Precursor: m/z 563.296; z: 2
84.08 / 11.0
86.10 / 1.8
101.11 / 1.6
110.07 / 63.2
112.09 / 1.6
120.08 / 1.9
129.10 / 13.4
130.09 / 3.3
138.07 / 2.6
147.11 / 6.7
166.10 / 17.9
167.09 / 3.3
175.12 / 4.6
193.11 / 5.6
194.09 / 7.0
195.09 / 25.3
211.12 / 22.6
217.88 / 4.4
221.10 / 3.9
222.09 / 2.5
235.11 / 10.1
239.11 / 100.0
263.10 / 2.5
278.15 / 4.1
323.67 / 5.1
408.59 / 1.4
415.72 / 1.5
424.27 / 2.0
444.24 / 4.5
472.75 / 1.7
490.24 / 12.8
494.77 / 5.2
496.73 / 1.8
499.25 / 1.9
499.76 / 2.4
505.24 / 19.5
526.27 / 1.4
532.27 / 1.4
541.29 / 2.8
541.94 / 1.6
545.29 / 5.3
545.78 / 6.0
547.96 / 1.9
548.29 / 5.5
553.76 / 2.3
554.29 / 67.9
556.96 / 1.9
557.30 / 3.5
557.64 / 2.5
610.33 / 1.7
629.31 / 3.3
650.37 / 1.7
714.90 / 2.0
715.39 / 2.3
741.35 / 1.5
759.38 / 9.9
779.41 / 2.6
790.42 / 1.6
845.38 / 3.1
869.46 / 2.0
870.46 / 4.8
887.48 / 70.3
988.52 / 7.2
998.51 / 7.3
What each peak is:
- 239.11: b2
- 887.48: y8
- 554.29: p-H2O 2+
- 110.07: immonium H
- 211.12: a2
- 129.10: y1-H2O
- 490.24: b9 2+
- 84.08: immonium K-NH3
- 988.52: y9
- 147.11: y1
- 494.77: y9 2+
- 870.46: y8-NH3
- 444.24: y8 2+
- 278.15: y2
- 221.10: b2-H2O
- 130.09: y1-NH3
- 424.27: int. PAVR
- 869.46: y8-H2O
- 610.33: int. PAVRGE
- 112.09: immonium R-NH3
- 790.42: y7
- 101.11: immonium K
- 415.72: b8-H2O 2+
Matches:
1) HTPAVRGEMK	secure, 99%
PTMs: none
Formula: C47H80N16O14S
Calculated monoisotopic mass: 1124.5761 Da
Explained intensity: 68%
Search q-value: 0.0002
Observed mass: 1124.577 Da
Order not shown by the fragments: A4-E8

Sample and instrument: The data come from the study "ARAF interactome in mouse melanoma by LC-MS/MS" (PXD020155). organism=Mus musculus. Sample conditions: strain: NRAS-mutated mouse melanoma cells; material: cultured melanoma cells; medium: HAM F-12 with 10% fetal bovine serum; extract: anti-ARAF immunoprecipitation, on-bead tryptic digest. Enzymatic digestion was performed using trypsin. MS instrument: Q Exactive HF-X | fragmentation: HCD.